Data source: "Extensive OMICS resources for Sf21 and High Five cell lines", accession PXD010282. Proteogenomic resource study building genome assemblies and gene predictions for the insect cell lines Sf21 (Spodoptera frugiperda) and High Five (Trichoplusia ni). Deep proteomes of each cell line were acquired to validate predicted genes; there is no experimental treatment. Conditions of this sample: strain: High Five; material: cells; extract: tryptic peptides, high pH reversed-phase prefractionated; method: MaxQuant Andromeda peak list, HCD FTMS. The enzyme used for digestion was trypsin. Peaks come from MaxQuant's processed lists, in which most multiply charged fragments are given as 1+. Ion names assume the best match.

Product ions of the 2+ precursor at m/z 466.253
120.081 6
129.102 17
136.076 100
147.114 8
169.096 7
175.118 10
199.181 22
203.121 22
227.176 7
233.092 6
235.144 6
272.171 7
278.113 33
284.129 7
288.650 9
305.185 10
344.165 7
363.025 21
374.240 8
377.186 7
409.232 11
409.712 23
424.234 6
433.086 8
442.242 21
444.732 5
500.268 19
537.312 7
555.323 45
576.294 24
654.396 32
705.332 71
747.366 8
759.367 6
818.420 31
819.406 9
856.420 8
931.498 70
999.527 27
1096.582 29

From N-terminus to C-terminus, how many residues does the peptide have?
Residues: 9.

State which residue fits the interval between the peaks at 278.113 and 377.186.
Difference 99.073, in line with valine (V) (residue mass 99.068).

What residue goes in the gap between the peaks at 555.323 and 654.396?
The two peaks differ by 99.073; this matches valine (V), residue mass 99.068.

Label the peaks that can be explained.
| m/z | ion |
|---|---|
| 147.114 | y1+ |
| 305.185 | y3+ |
| 442.242 | y4+ |
| 555.323 | y5+ |
| 654.396 | y6+ |
| 409.232 | y7++ |
| 278.113 | b3+ |
| 377.186 | b4+ |
| 129.102 | y1-H2O+ |
| 424.234 | y4-H2O+ |
| 537.312 | y5-H2O+ |
| 931.498 | prec+ |
| 136.076 | imm. Y |

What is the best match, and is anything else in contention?
GGYVLHTGK (99%)

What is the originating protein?
Alanine--tRNA ligase (LOC113501557, A0A7E5WDQ2, Trichoplusia ni), residues 569 to 577.

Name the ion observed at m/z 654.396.
The peak at m/z 654.396 comes from y6+, that is, the last 6 residues (VLHTGK), charge 1+.

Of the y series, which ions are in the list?
y1, y3, y4, y5, y6 and y7.